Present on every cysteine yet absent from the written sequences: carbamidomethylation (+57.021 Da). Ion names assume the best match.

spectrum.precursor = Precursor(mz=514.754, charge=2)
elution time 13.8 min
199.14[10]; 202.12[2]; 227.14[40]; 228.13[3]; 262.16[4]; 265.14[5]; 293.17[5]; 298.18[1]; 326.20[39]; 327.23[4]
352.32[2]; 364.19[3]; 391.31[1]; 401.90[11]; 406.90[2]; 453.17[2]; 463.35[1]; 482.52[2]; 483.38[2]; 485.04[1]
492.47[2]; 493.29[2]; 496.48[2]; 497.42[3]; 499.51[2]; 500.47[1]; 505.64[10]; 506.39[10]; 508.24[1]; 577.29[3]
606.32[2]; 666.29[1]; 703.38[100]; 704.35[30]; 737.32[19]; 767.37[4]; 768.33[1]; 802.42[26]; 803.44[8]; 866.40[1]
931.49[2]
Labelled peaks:
y(2)	262.16
y(5)	606.32
y(6)	703.38
y(6)++	352.32
y(7)	802.42
y(7)++	401.90
y(8)	931.49
b(2)	227.14
b(3)	326.20
b(7)	767.37
a(2)	199.14
a(3)	298.18
p-H2O++	505.64
y(6) 13C	704.35
b(7) 13C	768.33
y(7) 13C	803.44
Peptide: PEVPSQESR, 99%
PTMs: none
Calculated mass: 1027.4934 Da
Intensity explained: 78%
Neutral mass: 1027.493 Da
Order not fixed by the main ion series: S5-E7, S8-R9

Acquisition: The sample: run type: standard; material: synthetic tryptic peptide pool. The peptide ions were fragmented by CID; the mass spectrometer was Orbitrap Fusion ETD. Fragments were measured at unit resolution, so match them within 0.5 m/z. The peptides are synthetic standards.